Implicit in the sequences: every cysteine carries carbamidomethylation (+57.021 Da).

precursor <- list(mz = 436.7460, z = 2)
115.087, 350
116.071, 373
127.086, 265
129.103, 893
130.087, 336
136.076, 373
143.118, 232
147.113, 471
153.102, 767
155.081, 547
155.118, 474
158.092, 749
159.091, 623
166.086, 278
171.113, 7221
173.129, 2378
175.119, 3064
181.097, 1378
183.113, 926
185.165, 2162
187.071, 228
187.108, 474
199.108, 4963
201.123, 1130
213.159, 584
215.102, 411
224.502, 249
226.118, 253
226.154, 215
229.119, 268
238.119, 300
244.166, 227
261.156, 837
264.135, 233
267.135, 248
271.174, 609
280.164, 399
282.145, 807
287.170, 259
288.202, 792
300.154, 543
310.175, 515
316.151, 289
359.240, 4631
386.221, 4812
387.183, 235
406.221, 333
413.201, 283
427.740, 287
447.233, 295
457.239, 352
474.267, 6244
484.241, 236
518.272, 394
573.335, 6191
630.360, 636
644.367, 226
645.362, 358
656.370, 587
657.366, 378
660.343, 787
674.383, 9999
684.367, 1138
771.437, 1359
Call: TPTVDALR
Probability correct: 0.99
Calculated mass: 871.4763 Da
Error: +1.3 ppm
Cleavages seen: 7 of 7
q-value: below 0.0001
Neutral mass: 871.477 Da
Order taken from the database: none
Annotation: y1+ at 175.119 | y2+ at 288.202 | y3+ at 359.240 | y4+ at 474.267 | y5+ at 573.335 | y5++ at 287.170 | y6+ at 674.383 | y7+ at 771.437 | y7++ at 386.221 | b2+ at 199.108 | b3+ at 300.154 | y1-NH3+ at 158.092 | y2-NH3+ at 271.174 | y4-NH3+ at 457.239 | y6-H2O+ at 656.370 | b2-H2O+ at 181.097 | b3-H2O+ at 282.145 | a2+ at 171.113 | parent-H2O++ at 427.740 | int. TV-CO at 173.129 | int. TV-H2O at 183.113 | int. DA at 187.071 | int. VD-CO at 187.108 | int. TV at 201.123 | int. VD at 215.102 | int. TVD at 316.151 | int. PTVD at 413.201 | int. PTVDA at 484.241

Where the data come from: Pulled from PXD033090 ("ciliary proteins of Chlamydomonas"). Origin (species): Chlamydomonas reinhardtii. Sample conditions: strain: 21gr (CC-1690, mt+); genotype: wild type; material: cilia. The enzyme used for digestion was trypsin. How were the spectra acquired? On Q Exactive HF, using HCD.